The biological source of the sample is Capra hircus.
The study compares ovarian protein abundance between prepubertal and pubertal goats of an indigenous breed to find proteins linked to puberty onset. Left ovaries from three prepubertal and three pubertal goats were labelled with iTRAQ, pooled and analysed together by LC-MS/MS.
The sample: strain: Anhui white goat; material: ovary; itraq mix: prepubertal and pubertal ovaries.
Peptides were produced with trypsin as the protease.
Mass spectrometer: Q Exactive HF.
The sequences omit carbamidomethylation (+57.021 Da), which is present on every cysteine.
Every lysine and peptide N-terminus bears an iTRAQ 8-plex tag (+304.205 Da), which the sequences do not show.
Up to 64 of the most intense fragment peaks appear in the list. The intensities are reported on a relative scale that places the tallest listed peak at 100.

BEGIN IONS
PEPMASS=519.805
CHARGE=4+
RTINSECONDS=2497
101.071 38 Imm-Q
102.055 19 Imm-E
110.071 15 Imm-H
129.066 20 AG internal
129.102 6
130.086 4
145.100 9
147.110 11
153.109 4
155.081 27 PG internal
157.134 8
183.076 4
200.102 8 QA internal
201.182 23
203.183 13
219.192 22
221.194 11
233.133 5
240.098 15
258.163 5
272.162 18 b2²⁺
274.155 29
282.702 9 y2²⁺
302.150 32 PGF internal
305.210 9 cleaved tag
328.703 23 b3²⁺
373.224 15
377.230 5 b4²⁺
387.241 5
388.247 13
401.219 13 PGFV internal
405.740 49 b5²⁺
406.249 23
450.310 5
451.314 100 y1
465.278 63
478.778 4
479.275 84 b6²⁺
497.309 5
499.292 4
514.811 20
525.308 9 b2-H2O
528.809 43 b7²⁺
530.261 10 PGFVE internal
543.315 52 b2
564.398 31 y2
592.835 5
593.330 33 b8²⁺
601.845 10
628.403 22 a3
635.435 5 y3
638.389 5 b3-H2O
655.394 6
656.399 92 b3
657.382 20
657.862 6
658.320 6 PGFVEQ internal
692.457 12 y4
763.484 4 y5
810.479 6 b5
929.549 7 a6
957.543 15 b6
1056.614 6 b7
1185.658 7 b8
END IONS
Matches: {"THLPGFVEQAGALK": 0.99}
Modifications: only the fixed ones | Formula: C81[13C]14H154N24[15N]2O25 | Calculated monoisotopic mass: 2075.1989 Da | Share of listed intensity explained: 69% | Bonds covered: 12 of 13 | Observed mass: 2075.191 Da